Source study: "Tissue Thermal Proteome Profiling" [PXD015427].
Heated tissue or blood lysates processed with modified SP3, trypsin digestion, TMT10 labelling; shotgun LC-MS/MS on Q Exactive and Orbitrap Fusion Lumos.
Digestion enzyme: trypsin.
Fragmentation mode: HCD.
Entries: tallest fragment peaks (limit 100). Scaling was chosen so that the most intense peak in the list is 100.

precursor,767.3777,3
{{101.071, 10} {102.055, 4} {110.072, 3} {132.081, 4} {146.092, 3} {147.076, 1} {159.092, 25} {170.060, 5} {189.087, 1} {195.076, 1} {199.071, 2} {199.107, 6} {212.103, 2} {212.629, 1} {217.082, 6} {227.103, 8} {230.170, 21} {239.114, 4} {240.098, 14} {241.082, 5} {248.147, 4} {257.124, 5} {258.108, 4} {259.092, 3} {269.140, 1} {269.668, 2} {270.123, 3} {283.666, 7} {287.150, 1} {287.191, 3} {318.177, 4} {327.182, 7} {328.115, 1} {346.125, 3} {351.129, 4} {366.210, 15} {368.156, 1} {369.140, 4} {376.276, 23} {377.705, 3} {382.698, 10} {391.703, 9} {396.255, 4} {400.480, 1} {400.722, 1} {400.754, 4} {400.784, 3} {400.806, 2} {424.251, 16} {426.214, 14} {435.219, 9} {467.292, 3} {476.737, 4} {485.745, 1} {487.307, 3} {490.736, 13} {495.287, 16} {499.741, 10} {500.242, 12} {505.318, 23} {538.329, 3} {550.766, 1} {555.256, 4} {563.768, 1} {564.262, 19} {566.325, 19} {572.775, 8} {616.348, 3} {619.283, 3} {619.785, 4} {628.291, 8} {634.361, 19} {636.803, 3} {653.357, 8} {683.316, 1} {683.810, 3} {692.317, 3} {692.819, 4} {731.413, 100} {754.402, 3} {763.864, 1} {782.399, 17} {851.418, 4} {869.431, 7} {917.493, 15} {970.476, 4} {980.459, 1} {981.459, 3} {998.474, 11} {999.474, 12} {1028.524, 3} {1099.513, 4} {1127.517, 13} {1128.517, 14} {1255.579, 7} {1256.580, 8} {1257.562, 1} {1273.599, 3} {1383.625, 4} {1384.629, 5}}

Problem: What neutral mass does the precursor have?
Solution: 2299.111 Da, the result of (m/z minus 1.00728) times 3.

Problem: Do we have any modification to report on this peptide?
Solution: Yes, report a TMT 6/10/11-plex tag on the N-terminus and a TMT 6/10/11-plex tag on K16.

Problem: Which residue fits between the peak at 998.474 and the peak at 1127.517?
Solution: A gap of 129.043 fits glutamate (E), residue mass 129.043.

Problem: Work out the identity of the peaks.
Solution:
101.071 imm(Q)
102.055 imm(E)
110.072 imm(H)
159.092 imm(W)
189.087 int SE-CO
199.071 int SE-H2O
199.107 int PE-CO
212.629 b2++
217.082 int SE
227.103 int PE
230.170 whole tag
240.098 int EQ-H2O
241.082 int EE-H2O
248.147 b3++
257.124 int QQ
258.108 int EQ
259.092 int EE
283.666 b4++
287.191 b1
318.177 b5-H2O++
327.182 b5++
328.115 int ESE-H2O
346.125 int ESE
366.210 y4++
376.276 y1
382.698 b6-H2O++
391.703 b6++
396.255 a2
424.251 b2
426.214 b7-H2O++
435.219 b7++
467.292 a3
487.307 y2-H2O
490.736 b8-H2O++
495.287 b3
499.741 b8++
500.242 b8++ iso1
505.318 y2
538.329 a4
555.256 b9-H2O++
564.262 b9++
566.325 b4
616.348 y3-H2O
619.283 b10-H2O++
628.291 b10++
634.361 y3
653.357 b5
683.316 b11-H2O++
683.810 b11-NH3++
692.317 b11++
692.819 b11++ iso1
731.413 y4
754.402 a6
782.399 b6
851.418 b7-H2O
869.431 b7
917.493 y5
970.476 a8
980.459 b8-H2O
998.474 b8
999.474 b8 iso1
1028.524 y6-NH3
1127.517 b9
1128.517 b9 iso1
1255.579 b10
1256.580 b10 iso1
1383.625 b11
1384.629 b11 iso1

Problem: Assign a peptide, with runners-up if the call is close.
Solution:
1) [TMT6plex]-GHAASESEEQQWPEEK[TMT6plex] [very high]

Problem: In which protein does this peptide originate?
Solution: Sister chromatid cohesion protein PDS5 homolog B (Pds5b, Q6TRW4), residues 1253 to 1268.

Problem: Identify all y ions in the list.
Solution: y1, y2, y3, y4 and y5.

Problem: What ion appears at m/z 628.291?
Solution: m/z 628.291 is identified as b10++, representing the first 10 residues (GHAASESEEQ), charge 2+.

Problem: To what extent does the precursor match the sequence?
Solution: With a calculated m/z of 767.3780, the error comes to -0.4 ppm.